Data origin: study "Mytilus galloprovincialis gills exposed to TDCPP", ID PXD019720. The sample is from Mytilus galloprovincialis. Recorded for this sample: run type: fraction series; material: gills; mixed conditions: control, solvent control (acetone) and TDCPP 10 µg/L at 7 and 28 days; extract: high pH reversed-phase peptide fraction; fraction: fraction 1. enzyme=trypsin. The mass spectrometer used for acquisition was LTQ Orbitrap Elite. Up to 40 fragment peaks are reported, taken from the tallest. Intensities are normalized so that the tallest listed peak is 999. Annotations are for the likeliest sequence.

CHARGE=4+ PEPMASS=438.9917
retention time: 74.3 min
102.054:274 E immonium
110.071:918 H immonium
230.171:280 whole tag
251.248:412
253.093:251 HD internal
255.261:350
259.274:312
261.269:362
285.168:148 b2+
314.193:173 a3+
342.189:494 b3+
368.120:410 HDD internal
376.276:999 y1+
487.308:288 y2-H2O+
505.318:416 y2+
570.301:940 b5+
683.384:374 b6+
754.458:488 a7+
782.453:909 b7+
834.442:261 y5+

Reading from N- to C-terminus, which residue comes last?
Lysine (K)

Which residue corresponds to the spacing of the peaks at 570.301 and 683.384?
Here the gap is 113.083, a match for leucine or isoleucine (L/I) with its residue mass of 113.084.

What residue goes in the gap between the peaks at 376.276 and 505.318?
The observed gap, 129.042, agrees with the residue mass of glutamate (E), 129.043.

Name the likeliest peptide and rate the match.
* RQGIDLVHDDVEK[TMT6plex] (99%)

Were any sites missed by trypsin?
1 in total, after R1.